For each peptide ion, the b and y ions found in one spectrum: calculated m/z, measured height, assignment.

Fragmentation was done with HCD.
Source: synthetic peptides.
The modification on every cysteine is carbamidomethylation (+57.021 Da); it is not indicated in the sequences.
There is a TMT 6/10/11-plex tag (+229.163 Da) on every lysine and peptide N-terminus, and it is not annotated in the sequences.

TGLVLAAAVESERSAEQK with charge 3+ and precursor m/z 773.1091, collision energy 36
- 331.218; 0.250 [b1]
- 376.276; 1.000 [y1]
- 474.277; 0.500 [y6 2+]
- 501.323; 0.750 [b3]
- 504.334; 0.500 [y2]
- 582.315; 0.500 [y8 2+]
- 600.392; 0.750 [b4]
- 713.476; 0.500 [b5]
- 763.941; 0.250 [b13 2+]
- 784.513; 0.500 [b6]
- 791.446; 0.500 [y5]
- 802.926; 0.500 [y13 2+]
- 855.550; 0.500 [b7]
- 859.468; 0.750 [y14 2+]
- 907.497; 0.500 [b16 2+]
- 909.002; 0.500 [y15 2+]
- 926.587; 0.500 [b8]
- 994.055; 0.500 [y17 2+]
- 1154.698; 0.250 [b10]

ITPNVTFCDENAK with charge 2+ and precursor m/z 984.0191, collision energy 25
- 343.254; 0.650 [b1]
- 376.276; 0.270 [y1]
- 444.302; 1.000 [b2]
- 447.313; 0.110 [y2]
- 561.356; 0.160 [y3]
- 655.398; 0.100 [b4]
- 690.398; 0.460 [y4]
- 754.466; 0.210 [b5]
- 762.372; 0.190 [y11 2+]
- 805.425; 0.230 [y5]
- 812.896; 0.210 [y12 2+]
- 855.514; 0.130 [b6]
- 965.456; 0.220 [y6]
- 1002.582; 0.090 [b7]
- 1112.524; 0.170 [y7]
- 1162.613; 0.050 [b8]
- 1213.572; 0.310 [y8]
- 1277.640; 0.280 [b9]
- 1312.641; 0.070 [y9]
- 1406.682; 0.080 [b10]
- 1426.683; 0.050 [y10]
- 1520.725; 0.060 [b11]
- 1523.736; 0.750 [y11]
- 1591.762; 0.080 [b12]
- 1624.784; 0.360 [y12]

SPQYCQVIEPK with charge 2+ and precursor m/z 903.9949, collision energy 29
- 317.202; 0.330 [b1]
- 376.276; 0.070 [y1]
- 473.328; 1.000 [y2]
- 542.314; 0.080 [b3]
- 602.371; 0.220 [y3]
- 705.377; 0.100 [b4]
- 715.455; 0.180 [y4]
- 745.897; 0.240 [y10 2+]
- 814.524; 0.080 [y5]
- 865.408; 0.050 [b5]
- 942.582; 0.060 [y6]
- 993.466; 0.100 [b6]
- 1092.535; 0.150 [b7]
- 1102.613; 0.060 [y7]
- 1205.619; 0.120 [b8]
- 1265.676; 0.040 [y8]
- 1334.661; 0.230 [b9]
- 1490.787; 0.070 [y10]

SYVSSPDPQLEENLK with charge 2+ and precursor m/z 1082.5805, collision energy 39
- 317.202; 0.560 [b1]
- 376.276; 0.650 [y1]
- 480.266; 0.830 [b2]
- 489.360; 0.310 [y2]
- 579.334; 0.810 [b3]
- 603.403; 0.280 [y3]
- 666.366; 0.510 [b4]
- 732.445; 0.320 [y4]
- 753.398; 0.400 [b5]
- 861.488; 0.220 [y5]
- 965.478; 1.000 [b7]
- 974.572; 0.160 [y6]
- 1199.683; 1.000 [y8]

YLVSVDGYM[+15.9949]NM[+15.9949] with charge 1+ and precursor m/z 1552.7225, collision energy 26
- 280.096; 0.020 [y2]
- 393.234; 0.070 [b1]
- 427.132; 0.030 [y3]
- 506.318; 0.130 [b2]
- 605.386; 0.350 [b3]
- 692.418; 0.180 [b4]
- 762.243; 0.050 [y6]
- 791.486; 0.280 [b5]
- 861.312; 0.020 [y7]
- 906.513; 1.000 [b6]
- 948.344; 0.090 [y8]
- 963.535; 0.140 [b7]
- 1047.412; 0.030 [y9]
- 1126.598; 0.420 [b8]
- 1160.496; 0.030 [y10]
- 1273.634; 0.190 [b9]
- 1387.677; 0.200 [b10]

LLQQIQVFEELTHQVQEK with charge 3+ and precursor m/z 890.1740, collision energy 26
- 343.254; 0.274 [b1]
- 376.276; 0.839 [y1]
- 499.285; 0.791 [y6 2+]
- 505.318; 0.290 [y2]
- 549.809; 0.306 [y7 2+]
- 584.397; 0.161 [b3]
- 606.351; 0.323 [y8 2+]
- 633.377; 0.855 [y3]
- 670.872; 0.323 [y9 2+]
- 712.456; 0.194 [b4]
- 732.445; 0.919 [y4]
- 808.928; 0.210 [y11 2+]
- 825.540; 0.194 [b5]
- 858.462; 0.242 [y12 2+]
- 860.504; 0.758 [y5]
- 905.009; 0.419 [b13 2+]
- 953.598; 0.226 [b6]
- 969.038; 1.000 [b14 2+]
- 997.563; 0.516 [y6]
- 1018.573; 0.709 [b15 2+]
- 1052.667; 0.290 [b7]
- 1082.602; 0.242 [b16 2+]
- 1098.610; 0.258 [y7]
- 1147.123; 0.226 [b17 2+]

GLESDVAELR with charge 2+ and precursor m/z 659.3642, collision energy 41
- 175.119; 0.530 [y1]
- 287.192; 0.160 [b1]
- 288.203; 0.760 [y2]
- 400.276; 0.120 [b2]
- 417.246; 0.020 [y3]
- 529.318; 0.180 [b3]
- 587.351; 0.560 [y5]
- 616.350; 0.080 [b4]
- 702.378; 0.030 [y6]
- 731.377; 1.000 [b5]
- 789.410; 0.130 [y7]
- 830.446; 0.310 [b6]
- 901.483; 0.290 [b7]
- 918.453; 0.080 [y8]
- 1030.525; 0.240 [b8]
- 1031.537; 0.060 [y9]

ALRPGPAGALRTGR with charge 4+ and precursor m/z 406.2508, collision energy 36
- 167.098; 0.010 [y3 2+]
- 175.119; 0.240 [y1]
- 232.140; 0.150 [y2]
- 245.148; 0.030 [y4 2+]
- 285.700; 0.370 [b3 2+]
- 300.179; 0.080 [y9 3+]
- 301.207; 0.480 [b1]
- 301.690; 0.030 [y5 2+]
- 333.188; 0.440 [y3]
- 337.209; 0.020 [y6 2+]
- 351.537; 0.110 [y11 3+]
- 362.737; 0.390 [b5 2+]
- 365.720; 0.140 [y7 2+]
- 401.238; 0.300 [y8 2+]
- 403.571; 0.020 [y12 3+]
- 411.263; 0.020 [b6 2+]
- 414.291; 0.370 [b2]
- 430.605; 0.060 [b11 3+]
- 441.265; 0.190 [y13 3+]
- 446.782; 0.080 [b7 2+]
- 449.764; 0.660 [y9 2+]
- 475.293; 0.620 [b8 2+]
- 478.275; 0.720 [y10 2+]
- 483.295; 0.130 [b13 3+]
- 489.289; 0.690 [y4]
- 510.811; 0.470 [b9 2+]
- 526.802; 1.000 [y11 2+]
- 567.353; 0.110 [b10 2+]
- 570.393; 0.010 [b3]
- 602.373; 0.010 [y5]
- 730.432; 0.030 [y7]
- 801.469; 0.030 [y8]
- 898.522; 0.020 [y9]
- 949.578; 0.030 [b8]
- 955.543; 0.030 [y10]
- 1020.615; 0.020 [b9]

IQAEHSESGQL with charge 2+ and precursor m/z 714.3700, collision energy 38
- 132.102; 0.030 [y1]
- 260.160; 0.060 [y2]
- 317.182; 0.020 [y3]
- 343.254; 0.160 [b1]
- 404.729; 0.900 [b5 2+]
- 448.245; 0.710 [b6 2+]
- 471.313; 0.210 [b2]
- 512.767; 0.540 [b7 2+]
- 542.350; 0.220 [b3]
- 556.283; 0.320 [b8 2+]
- 584.793; 0.360 [b9 2+]
- 648.823; 0.180 [b10 2+]
- 671.393; 1.000 [b4]
- 757.348; 0.030 [y7]
- 808.451; 0.270 [b5]
- 895.484; 0.080 [b6]
- 1024.526; 0.060 [b7]
- 1111.558; 0.020 [b8]
- 1168.580; 0.040 [b9]